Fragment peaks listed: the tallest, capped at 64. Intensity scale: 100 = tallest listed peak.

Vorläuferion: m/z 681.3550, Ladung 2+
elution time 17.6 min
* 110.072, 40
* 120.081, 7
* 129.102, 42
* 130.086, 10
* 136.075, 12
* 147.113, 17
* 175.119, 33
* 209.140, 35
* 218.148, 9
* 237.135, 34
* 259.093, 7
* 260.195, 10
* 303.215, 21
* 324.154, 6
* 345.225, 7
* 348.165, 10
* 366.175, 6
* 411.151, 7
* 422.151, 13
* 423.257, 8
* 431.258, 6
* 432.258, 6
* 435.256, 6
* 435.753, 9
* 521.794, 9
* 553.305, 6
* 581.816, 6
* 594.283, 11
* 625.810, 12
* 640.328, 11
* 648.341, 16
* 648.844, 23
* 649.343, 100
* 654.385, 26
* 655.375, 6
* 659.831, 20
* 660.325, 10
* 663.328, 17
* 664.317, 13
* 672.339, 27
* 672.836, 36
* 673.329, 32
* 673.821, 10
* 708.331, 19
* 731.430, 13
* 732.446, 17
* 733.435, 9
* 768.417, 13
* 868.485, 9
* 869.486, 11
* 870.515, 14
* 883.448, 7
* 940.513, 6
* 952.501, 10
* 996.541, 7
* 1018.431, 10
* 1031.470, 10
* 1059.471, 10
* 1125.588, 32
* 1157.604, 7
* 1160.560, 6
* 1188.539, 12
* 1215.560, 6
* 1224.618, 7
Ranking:
* HVELDNPPEIAK	90%
Chemical formula: C60H96N16O20
Calculated mass: 1360.6987 Da
Mass error: -2.4 ppm
Matched intensity: 40%
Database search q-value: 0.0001
Organism: Methanococcus maripaludis
Neutral mass: 1360.695 Da
Peak labels: 147.11 = y1, 218.15 = y2, 654.39 = y6, 768.42 = y7, 883.45 = y8, 996.54 = y9, 1125.59 = y10, 237.14 = b2, 366.18 = b3, 594.28 = b5, 708.33 = b6, 1031.47 = b9, 129.10 = y1-H2O, 130.09 = y1-NH3, 348.17 = b3-H2O, 209.14 = a2, 672.34 = p-H2O++, 672.84 = p-NH3++, 324.15 = internal-PPE, 110.07 = Imm-H

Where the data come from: The study covers Nitratidesulfovibrio vulgaris str. Hildenborough and Methanococcus maripaludis S2. Conditions of this sample: treatment: monoculture; material: whole cells; medium: CCMA medium, anaerobic, 37 °C; time: stationary phase. Cleaved with trypsin. Spectra were acquired by HCD fragmentation; the instrument was Orbitrap Exploris 480.